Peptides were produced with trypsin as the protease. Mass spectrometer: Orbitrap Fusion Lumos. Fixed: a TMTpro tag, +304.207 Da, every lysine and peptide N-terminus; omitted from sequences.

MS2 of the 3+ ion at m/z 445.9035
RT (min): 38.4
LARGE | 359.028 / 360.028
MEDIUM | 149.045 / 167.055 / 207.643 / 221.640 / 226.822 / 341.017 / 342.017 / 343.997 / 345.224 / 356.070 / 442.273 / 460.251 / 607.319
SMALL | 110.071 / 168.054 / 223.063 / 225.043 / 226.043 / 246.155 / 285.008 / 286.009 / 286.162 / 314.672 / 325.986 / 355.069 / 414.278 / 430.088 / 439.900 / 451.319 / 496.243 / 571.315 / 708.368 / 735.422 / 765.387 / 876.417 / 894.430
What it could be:
1. HQ(deam)GTFDVAR	very strong, 99%
Modified residues: deamidation on Q2
Formula: C52[13C]7H91N15[15N]2O18
Precursor mass error: -1.3 ppm
Backbone bonds with an ion: 7 of 8
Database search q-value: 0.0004
Order not fixed by the main ion series: A8-R9
Assigned peaks: b1 at 442.273, y3 at 345.224, y4 at 460.251, b1 2+ at 221.640, y5 at 607.319, y7 at 765.387, b3 2+ at 314.672, imm H at 110.071, b2 2+ at 286.162, a1 at 414.278, y8 at 894.430, y6 at 708.368, y8-H2O at 876.417, y2 at 246.155, precursor-H2O 3+ at 439.900, b6 2+ at 496.243, b2 at 571.315